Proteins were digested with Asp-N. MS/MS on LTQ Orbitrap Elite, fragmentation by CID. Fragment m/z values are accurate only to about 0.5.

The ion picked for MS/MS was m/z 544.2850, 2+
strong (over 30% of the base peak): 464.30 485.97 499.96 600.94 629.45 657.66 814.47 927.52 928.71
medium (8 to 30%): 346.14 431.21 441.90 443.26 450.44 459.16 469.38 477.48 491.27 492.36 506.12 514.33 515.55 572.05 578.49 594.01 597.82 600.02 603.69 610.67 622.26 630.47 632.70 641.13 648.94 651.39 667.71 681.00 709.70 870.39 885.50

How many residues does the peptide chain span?
Residues: 10.

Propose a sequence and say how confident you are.
DDDIKNLLAA
Confidence in the match: 0.99

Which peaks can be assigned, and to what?
b9++ 499.96, b8 927.52, y6 629.45, b8 iso1 928.71, b8++ 464.30, b7 814.47, b4 459.16, b3 346.14, y6 iso1 630.47, a4 431.21

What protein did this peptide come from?
Small ribosomal subunit protein uS2B (rps002, Q9P546), residues 15 to 24.

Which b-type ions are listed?
b3, b4, b7, b8 and b9.

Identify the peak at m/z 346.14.
The ion observed at m/z 346.14 is b3. It represents the first 3 residues (DDD), charge 1+.

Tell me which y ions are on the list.
y6.